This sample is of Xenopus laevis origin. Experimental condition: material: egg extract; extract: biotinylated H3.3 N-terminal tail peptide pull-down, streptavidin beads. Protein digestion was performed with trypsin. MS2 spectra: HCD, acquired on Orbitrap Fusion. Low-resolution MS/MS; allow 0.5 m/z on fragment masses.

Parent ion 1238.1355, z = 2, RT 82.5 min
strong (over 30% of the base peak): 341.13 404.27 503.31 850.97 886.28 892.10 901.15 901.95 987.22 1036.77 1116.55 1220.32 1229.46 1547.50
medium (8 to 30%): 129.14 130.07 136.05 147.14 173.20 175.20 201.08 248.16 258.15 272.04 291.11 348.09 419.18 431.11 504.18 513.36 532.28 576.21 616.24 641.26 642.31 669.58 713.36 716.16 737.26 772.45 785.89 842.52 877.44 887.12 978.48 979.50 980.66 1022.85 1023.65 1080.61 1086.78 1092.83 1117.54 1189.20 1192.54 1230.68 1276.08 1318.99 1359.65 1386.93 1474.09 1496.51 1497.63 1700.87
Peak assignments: 129.14: y(1)-H2O, 147.14: y(1), 291.11: y(3), 404.27: y(4), 431.11: b(3), 503.31: y(5), 532.28: b(4), 616.24: y(6), 737.26: y(14)++, 842.52: y(8), 850.97: y(17)++, 979.50: y(9), 987.22: b(18)++, 1036.77: b(19)++, 1116.55: y(10) or b(10), 1229.46: parent-H2O++, 1359.65: b(13) or y(13), 1496.51: b(14), 1700.87: y(17)
Suggested sequence: (+42.01)-MEQTQDGGNLSGVHHIILVLSGK
ID confidence: very high
Mods: acetylation on the N-terminus; Calculated monoisotopic mass: 2474.2588 Da; Share of listed intensity explained: 36%; Bonds covered: 11 of 22; Source protein: Cytosolic Fe-S cluster assembly factor nubp2 (nubp2, Q6DEE4); Protein positions: 1-23; Organism: Xenopus laevis; Observed mass: 2474.256 Da; Order not fixed by the main ion series: M1-Q3, Q5-D6, G7-N9, L10-H14, S21-G22